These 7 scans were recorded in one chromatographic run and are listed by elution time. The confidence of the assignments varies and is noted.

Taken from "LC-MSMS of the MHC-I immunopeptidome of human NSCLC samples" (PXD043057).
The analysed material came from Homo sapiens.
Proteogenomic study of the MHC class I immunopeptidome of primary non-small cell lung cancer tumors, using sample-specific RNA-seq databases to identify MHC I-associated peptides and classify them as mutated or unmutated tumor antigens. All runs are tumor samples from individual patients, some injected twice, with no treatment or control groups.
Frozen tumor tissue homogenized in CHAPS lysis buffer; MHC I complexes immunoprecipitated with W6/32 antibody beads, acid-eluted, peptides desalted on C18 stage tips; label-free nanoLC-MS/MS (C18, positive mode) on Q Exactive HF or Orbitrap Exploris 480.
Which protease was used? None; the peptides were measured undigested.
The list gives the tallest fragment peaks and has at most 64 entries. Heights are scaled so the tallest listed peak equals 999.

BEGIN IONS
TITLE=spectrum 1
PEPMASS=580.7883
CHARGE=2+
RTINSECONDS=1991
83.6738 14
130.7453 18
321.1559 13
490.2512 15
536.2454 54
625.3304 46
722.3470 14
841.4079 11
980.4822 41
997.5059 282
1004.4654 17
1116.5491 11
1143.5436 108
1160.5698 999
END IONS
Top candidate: not identified
Observed mass: 1159.562 Da

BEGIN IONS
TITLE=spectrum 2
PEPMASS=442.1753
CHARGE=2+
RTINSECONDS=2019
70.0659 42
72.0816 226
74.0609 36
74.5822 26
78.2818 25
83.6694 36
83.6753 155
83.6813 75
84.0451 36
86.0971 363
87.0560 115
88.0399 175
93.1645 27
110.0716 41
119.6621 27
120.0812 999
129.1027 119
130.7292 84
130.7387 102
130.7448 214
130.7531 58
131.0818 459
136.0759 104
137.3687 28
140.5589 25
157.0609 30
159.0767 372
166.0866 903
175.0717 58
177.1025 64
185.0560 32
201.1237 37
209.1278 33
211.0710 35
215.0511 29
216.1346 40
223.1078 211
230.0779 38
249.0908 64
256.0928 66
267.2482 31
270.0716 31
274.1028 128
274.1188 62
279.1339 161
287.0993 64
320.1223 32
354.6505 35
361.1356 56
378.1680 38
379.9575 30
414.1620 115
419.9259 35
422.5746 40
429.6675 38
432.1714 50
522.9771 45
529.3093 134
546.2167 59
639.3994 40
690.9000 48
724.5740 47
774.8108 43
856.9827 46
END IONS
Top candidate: SADSANDGF
Probability correct: 99%
From protein: Heterogeneous nuclear ribonucleoprotein F (HNRNPF, P52597)
Observed mass: 882.336 Da
Assignments: imm. N (87.06), imm. D (88.04), imm. F (120.08), a2 (131.08), b2 (159.08), y1 (166.09), y2 (223.11), internal ND (230.08), b3-H2O (256.09), b3 (274.10), internal NDG (287.10), y3-H2O (320.12), b4 (361.14), b5-H2O (414.16), b5 (432.17), b6 (546.22)

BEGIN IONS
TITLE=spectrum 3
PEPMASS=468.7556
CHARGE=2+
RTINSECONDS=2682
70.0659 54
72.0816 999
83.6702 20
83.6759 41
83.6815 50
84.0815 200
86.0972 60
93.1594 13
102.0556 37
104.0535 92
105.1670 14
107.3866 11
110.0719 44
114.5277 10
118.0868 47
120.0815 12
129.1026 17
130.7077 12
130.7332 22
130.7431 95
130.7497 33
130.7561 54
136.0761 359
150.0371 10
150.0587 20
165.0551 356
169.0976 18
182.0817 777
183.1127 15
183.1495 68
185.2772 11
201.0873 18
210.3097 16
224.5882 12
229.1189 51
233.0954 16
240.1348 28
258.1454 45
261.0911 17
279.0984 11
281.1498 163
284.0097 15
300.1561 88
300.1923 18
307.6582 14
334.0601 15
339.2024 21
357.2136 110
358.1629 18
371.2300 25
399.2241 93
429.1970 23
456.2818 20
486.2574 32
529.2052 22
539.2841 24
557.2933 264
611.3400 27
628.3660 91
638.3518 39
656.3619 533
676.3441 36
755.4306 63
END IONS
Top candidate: KEVEAVVY
Probability correct: 99%
From protein: 2-(3-amino-3-carboxypropyl)histidine synthase subunit 1 (DPH1, Q9BZG8)
Observed mass: 935.497 Da
Assignments: imm. V (72.08), imm. K-NH3 (84.08), imm. E (102.06), imm. Y (136.08), y1 (182.08), internal EA (201.09), internal EV (229.12), b2-H2O (240.13), b2 (258.15), y2 (281.15), internal VEA (300.16), b3-H2O (339.20), b3 (357.21), internal EVE (358.16), internal VEAV (399.22), internal EVEA (429.20), b4 (486.26), b5-H2O (539.28), b5 (557.29), a6 (628.37), b6-H2O (638.35), b6 (656.36), b7 (755.43)

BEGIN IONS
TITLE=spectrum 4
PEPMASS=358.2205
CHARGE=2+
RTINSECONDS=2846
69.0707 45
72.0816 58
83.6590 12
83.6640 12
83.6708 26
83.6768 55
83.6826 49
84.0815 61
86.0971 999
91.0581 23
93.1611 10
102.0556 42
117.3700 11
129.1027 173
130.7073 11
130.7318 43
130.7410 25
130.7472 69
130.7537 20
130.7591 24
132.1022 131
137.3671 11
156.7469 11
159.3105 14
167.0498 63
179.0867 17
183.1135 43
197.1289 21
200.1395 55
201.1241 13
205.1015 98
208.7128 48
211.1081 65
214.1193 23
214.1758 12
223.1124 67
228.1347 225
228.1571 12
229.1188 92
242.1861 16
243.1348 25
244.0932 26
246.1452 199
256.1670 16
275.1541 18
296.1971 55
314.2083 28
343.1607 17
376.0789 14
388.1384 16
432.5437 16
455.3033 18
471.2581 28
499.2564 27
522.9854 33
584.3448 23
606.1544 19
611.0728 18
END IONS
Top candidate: not identified
Observed mass: 714.426 Da

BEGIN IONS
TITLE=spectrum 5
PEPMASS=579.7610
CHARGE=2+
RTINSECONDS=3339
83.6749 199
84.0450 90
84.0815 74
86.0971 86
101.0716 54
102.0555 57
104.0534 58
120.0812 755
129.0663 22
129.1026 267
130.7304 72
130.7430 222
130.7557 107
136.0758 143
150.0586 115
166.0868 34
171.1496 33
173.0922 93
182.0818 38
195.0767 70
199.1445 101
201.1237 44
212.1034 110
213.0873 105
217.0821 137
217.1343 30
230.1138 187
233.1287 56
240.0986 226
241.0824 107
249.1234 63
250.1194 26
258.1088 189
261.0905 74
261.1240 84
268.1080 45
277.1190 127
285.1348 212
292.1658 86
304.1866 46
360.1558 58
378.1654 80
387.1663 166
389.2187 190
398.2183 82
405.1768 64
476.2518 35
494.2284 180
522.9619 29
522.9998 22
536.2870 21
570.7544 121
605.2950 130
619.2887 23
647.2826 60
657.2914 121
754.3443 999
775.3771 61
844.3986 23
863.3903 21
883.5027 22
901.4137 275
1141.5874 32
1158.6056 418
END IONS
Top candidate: QEFPYKSEM
Probability correct: 99%
From protein: Aryl hydrocarbon receptor (AHR, P35869)
Observed mass: 1157.507 Da
Assignments: imm. E-H2O (84.05), imm. K-NH3 (84.08), a1 (101.07), imm. E (102.06), imm. M (104.05), imm. F (120.08), imm. Y (136.08), y1 (150.06), internal SE (217.08), a2 (230.11), internal PY-CO (233.13), b2-H2O (240.10), b2-NH3 (241.08), internal EF-CO (249.12), b2 (258.11), y2-H2O (261.09), internal PY (261.12), internal EF (277.12), internal YK (292.17), b3-H2O (387.17), internal PYK (389.22), b3 (405.18), internal PYKS (476.25), y4 (494.23), internal FPYK (536.29), precursor-H2O++ (570.75), internal PYKSE (605.30), b5-H2O (647.28), y5 (657.29), y6 (754.34), b6-H2O (775.38), b7-NH3 (863.39), y7 (901.41)

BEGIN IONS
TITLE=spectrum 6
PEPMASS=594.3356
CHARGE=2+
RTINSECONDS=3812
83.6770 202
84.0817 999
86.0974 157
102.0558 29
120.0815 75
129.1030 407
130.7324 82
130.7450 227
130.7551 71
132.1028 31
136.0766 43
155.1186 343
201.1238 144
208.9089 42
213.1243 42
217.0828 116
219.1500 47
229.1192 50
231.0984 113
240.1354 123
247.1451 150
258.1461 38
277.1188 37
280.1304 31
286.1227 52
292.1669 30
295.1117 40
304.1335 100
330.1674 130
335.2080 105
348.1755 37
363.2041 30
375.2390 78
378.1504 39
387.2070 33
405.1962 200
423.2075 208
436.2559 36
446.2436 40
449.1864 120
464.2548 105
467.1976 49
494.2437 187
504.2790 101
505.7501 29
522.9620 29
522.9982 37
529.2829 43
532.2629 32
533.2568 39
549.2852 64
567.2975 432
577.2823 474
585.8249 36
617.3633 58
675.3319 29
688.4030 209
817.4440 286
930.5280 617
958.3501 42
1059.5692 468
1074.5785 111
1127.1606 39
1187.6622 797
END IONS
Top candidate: KELEAIESRL
Probability correct: 99%
From protein: Filamin A-interacting protein 1-like (FILIP1L, Q4L180)
Observed mass: 1186.657 Da
Assignments: imm. K-NH3 (84.08), imm. L/I (86.10), imm. E (102.06), y1 (132.10), b2-H2O (240.14), b2 (258.15), internal IES (330.17), y3 (375.24), y4 (504.28), precursor-NH3++ (585.82), y5 (617.36), y6 (688.40), y7 (817.44), y8 (930.53), y9 (1059.57), precursor (1187.66)

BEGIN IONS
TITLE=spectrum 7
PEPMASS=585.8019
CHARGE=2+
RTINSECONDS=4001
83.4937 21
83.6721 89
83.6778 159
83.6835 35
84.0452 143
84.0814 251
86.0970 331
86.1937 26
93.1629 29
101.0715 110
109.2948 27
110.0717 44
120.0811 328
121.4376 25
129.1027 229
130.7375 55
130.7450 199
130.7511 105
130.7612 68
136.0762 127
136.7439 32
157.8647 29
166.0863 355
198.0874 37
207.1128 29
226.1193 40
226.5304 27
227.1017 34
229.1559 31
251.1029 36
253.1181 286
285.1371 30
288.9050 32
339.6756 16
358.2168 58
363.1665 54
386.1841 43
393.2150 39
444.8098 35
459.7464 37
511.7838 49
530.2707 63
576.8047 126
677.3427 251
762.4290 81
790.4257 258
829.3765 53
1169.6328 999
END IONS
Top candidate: KYTHFIQSF
Probability correct: 99%
From protein: Globoside alpha-1,3-N-acetylgalactosaminyltransferase 1 (GBGT1, Q8N5D6)
Observed mass: 1169.589 Da
Assignments: imm. Q-NH3 (84.05), imm. K-NH3 (84.08), imm. L/I (86.10), imm. Q (101.07), imm. H (110.07), imm. F (120.08), imm. Y (136.08), y1 (166.09), y2 (253.12), internal HF (285.14), y3-H2O (363.17), internal THF (386.18), b3 (393.22), b7++ (459.75), b4 (530.27), b5 (677.34), a6 (762.43), b6 (790.43)